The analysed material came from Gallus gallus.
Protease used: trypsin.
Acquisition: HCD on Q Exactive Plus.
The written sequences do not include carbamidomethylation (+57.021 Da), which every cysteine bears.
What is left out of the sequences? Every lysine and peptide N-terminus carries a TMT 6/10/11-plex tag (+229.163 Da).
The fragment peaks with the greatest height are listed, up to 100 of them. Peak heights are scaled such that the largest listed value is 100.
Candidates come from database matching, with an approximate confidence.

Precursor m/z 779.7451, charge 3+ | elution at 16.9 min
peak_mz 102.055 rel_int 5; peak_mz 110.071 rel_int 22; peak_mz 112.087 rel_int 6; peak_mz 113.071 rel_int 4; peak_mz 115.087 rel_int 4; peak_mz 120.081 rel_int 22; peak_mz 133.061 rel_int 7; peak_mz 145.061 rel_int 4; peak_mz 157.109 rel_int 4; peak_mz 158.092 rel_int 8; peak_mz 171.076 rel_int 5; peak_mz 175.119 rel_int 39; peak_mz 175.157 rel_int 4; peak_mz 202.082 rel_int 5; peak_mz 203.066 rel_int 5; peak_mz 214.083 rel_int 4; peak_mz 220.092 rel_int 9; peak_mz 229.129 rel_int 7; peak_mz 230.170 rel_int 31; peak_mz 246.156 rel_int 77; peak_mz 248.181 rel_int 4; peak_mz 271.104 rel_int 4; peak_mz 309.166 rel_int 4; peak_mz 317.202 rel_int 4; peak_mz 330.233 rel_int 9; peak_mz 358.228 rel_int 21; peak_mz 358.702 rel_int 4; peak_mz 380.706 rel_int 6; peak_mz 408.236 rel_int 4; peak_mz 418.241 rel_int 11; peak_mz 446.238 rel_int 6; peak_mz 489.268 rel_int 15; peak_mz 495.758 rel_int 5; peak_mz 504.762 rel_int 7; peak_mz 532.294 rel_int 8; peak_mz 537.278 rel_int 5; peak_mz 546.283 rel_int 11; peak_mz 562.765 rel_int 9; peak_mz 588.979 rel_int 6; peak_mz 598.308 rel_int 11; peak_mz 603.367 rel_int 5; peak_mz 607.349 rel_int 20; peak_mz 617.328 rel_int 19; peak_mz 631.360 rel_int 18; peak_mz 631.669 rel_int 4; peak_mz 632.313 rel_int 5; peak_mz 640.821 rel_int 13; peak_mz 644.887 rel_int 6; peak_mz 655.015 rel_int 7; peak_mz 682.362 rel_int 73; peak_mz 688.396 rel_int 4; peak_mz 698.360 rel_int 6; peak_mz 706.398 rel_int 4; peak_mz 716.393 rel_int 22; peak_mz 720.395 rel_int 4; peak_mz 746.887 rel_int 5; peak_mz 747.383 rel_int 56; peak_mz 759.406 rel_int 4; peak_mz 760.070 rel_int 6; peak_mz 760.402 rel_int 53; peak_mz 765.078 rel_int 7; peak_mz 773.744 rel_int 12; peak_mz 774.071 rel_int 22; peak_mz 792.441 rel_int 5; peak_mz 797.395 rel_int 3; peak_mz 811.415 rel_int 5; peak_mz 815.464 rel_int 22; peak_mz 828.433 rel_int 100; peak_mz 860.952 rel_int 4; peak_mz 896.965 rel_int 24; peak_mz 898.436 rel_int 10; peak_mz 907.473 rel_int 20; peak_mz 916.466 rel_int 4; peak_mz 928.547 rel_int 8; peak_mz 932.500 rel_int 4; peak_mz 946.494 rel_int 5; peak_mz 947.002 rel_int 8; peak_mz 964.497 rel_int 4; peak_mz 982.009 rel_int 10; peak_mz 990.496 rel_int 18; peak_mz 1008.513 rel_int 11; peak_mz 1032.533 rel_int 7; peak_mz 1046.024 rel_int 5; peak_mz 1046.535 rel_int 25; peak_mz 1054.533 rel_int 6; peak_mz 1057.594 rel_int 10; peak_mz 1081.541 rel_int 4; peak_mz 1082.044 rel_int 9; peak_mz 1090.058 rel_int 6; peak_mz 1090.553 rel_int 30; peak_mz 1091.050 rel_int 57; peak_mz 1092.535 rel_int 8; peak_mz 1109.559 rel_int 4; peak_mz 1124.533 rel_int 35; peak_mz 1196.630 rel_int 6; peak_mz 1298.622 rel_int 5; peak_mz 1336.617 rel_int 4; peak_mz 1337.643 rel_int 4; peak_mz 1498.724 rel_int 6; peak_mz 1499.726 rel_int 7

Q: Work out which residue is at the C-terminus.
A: That is arginine (R).

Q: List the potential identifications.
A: QMQVVLERPETDHVAEAR [confident]

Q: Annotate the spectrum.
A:
| m/z | ion |
|---|---|
| 175.119 | y1 |
| 246.156 | y2 |
| 446.238 | y4 |
| 682.362 | y6 |
| 797.395 | y7 |
| 898.436 | y8 |
| 1124.533 | y10 |
| 562.765 | y10++ |
| 640.821 | y11++ |
| 811.415 | y14++ |
| 860.952 | y15++ |
| 990.496 | y17++ |
| 358.228 | b1 |
| 489.268 | b2 |
| 617.328 | b3 |
| 716.393 | b4 |
| 815.464 | b5 |
| 928.547 | b6 |
| 1057.594 | b7 |
| 607.349 | b8++ |
| 720.395 | b10++ |
| 828.433 | b12++ |
| 896.965 | b13++ |
| 946.494 | b14++ |
| 982.009 | b15++ |
| 1046.535 | b16++ |
| 1082.044 | b17++ |
| 157.109 | y1-H2O |
| 158.092 | y1-NH3 |
| 229.129 | y2-NH3 |
| 632.313 | y11-NH3++ |
| 916.466 | y16-NH3++ |
| 330.233 | a1 |
| 688.396 | a4 |
| 773.744 | prec-H2O+++ |
| 774.071 | prec-NH3+++ |
| 102.055 | E immonium |
| 110.071 | H immonium |
| 112.087 | R-NH3 immonium |
| 230.170 | tag ion |
| 947.002 | b14++ iso1 |

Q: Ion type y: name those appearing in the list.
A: y1, y2, y4, y6, y7, y8, y10, y11, y14, y15 and y17.

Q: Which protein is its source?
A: Fibrinogen alpha chain (FGA, P14448), residues 257 to 274.

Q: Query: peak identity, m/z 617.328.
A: m/z 617.328 represents b3, namely the first 3 residues (QMQ), charge 1+.

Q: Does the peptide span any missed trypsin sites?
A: It has none.